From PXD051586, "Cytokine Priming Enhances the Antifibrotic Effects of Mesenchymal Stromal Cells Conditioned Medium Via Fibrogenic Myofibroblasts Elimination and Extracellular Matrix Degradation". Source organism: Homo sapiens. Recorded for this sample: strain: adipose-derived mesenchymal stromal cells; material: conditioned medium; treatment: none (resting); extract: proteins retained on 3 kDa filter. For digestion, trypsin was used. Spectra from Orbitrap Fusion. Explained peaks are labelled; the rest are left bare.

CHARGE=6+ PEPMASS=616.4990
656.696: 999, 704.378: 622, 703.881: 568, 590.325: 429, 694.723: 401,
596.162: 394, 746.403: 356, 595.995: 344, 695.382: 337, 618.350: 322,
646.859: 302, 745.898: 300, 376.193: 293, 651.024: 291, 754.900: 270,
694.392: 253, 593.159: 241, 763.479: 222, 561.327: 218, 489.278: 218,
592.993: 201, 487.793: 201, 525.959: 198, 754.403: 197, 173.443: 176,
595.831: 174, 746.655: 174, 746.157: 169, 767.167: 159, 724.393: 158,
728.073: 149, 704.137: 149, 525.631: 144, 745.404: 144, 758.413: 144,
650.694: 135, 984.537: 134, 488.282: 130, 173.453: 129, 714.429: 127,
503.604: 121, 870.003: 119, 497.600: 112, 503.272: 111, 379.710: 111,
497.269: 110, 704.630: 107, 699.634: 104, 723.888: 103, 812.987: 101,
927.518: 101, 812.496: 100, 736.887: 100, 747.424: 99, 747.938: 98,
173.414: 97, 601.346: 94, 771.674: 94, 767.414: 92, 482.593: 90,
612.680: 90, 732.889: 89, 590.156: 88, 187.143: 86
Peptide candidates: no peptide assigned